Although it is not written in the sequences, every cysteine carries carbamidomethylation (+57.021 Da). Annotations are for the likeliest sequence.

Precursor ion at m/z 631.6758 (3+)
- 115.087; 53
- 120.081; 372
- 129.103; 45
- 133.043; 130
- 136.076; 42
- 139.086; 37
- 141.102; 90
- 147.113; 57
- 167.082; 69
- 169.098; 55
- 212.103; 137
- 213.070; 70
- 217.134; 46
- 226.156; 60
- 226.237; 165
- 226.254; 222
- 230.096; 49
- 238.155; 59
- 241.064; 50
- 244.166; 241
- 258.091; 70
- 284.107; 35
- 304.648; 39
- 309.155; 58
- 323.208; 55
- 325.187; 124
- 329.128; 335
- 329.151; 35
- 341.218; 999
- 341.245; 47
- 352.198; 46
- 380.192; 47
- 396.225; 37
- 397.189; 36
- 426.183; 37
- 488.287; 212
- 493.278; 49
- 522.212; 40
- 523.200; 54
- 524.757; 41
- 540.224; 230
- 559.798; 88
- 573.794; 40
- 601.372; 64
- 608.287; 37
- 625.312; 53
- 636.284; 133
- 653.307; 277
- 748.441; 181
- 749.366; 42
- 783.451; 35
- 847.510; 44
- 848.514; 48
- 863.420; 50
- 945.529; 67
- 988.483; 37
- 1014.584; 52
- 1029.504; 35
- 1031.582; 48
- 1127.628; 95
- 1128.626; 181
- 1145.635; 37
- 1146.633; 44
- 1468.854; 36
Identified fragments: none
Candidate: no reliable match
Neutral mass: 1892.006 Da

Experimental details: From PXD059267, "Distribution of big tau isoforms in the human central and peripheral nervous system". Taxon: Homo sapiens. Peptides were produced with trypsin as the protease. These are HCD spectra acquired on Orbitrap Exploris 480.